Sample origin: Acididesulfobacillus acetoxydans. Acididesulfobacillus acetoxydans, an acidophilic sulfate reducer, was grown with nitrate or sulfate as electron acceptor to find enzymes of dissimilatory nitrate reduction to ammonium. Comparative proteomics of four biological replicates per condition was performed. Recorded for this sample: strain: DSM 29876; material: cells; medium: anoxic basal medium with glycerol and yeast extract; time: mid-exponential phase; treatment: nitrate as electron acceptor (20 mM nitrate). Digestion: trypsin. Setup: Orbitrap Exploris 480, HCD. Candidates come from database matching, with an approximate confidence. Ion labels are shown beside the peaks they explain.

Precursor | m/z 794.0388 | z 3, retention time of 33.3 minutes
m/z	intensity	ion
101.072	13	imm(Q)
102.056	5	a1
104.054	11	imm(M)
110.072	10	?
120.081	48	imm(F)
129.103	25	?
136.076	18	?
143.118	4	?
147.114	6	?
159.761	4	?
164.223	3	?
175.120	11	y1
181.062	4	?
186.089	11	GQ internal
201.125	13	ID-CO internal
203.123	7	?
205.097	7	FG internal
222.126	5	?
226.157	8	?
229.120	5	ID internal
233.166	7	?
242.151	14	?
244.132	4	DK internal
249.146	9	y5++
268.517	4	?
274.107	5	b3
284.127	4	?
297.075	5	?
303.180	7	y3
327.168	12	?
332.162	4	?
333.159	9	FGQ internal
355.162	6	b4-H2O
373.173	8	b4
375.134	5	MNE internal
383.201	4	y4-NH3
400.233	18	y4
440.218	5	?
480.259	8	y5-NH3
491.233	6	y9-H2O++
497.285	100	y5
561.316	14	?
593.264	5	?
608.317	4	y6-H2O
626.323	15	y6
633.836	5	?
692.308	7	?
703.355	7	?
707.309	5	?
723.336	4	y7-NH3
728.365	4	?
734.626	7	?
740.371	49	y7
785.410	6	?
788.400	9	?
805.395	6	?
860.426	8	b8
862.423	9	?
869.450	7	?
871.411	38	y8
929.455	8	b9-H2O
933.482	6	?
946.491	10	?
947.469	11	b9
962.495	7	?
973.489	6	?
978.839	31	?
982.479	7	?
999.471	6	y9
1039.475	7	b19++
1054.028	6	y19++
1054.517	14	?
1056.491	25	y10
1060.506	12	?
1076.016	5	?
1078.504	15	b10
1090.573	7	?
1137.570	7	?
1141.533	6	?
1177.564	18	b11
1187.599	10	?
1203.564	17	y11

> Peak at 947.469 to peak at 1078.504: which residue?
The gap comes to 131.035. The residue that fits is methionine (M), residue mass 131.040.

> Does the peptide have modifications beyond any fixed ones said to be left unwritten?
None to report.

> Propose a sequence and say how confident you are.
ESGVIDKMSMVFGQMNEPPGAR, probability 90%